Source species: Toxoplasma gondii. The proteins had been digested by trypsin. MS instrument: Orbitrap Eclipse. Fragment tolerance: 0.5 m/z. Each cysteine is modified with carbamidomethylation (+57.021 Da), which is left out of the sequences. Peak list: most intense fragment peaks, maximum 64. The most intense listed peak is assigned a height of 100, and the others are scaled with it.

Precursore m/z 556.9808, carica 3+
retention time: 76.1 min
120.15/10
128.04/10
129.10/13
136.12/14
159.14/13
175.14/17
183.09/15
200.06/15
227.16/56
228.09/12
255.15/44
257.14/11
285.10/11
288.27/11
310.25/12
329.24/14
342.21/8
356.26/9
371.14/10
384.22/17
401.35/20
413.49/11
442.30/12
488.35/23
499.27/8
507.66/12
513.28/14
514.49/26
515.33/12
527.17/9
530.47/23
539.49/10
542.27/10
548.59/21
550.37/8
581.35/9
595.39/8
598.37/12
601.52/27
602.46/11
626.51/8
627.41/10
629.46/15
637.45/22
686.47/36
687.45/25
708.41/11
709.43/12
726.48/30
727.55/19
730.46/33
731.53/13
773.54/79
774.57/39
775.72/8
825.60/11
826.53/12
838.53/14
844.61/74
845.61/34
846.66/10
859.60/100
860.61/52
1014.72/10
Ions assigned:
m/z 175.14: y1
m/z 288.27: y2
m/z 401.35: y3
m/z 514.49: y4
m/z 629.46: y5
m/z 686.47: y6
m/z 773.54: y7
m/z 844.61: y8
m/z 329.24: b3
m/z 442.30: b4
m/z 598.37: b6
m/z 726.48: b8
m/z 825.60: b9
m/z 413.49: b9++
m/z 183.09: b2-NH3
m/z 581.35: b6-NH3
m/z 708.41: b8-H2O
m/z 515.33: y4 13C
m/z 727.55: b8 13C
m/z 774.57: y7 13C
m/z 845.61: y8 13C
What it could be:
1) AQELVGAGVASGDILLR (confidence 99%)
Formula: C72H125N21O24 | Precursor error: -0.0 ppm | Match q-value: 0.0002 | Protein match: Uncharacterized protein (TGRH88_049240, A0A7J6JVE0) | Residues: 128-144 | Protein's organism: Toxoplasma gondii